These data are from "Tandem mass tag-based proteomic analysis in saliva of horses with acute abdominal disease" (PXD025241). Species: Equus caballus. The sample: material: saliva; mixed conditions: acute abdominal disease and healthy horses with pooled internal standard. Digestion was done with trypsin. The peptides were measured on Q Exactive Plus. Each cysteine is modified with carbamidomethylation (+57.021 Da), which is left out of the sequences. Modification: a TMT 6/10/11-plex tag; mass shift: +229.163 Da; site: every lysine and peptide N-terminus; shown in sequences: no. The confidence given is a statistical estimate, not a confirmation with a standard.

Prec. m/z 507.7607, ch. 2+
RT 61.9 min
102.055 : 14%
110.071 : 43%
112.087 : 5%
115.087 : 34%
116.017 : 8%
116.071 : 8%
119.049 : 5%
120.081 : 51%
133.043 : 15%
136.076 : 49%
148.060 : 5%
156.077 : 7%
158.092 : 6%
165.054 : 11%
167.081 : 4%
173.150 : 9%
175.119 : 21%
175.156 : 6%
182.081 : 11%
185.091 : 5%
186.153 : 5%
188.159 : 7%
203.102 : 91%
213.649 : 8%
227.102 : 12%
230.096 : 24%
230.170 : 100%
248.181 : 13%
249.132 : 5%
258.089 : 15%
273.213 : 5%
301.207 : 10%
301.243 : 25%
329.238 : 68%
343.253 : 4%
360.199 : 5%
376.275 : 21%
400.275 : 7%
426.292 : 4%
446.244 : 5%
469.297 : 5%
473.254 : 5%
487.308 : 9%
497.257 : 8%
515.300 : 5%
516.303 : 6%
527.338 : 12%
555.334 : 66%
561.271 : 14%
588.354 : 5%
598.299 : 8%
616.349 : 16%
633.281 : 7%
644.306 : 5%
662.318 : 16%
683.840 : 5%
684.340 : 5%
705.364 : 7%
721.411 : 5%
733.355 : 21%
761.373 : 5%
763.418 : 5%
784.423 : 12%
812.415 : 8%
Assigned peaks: immonium E (102.055), immonium C(cam) (133.043), y2-H2O (185.091), y2 (203.102), cleaved tag (230.170), a1 (301.243), b1 (329.238), b2 (426.292), a3 (527.338), b3 (555.334), a5 (784.423), b5 (812.415)
Rank 1: VPEPCPS
Chance of being right: 0.75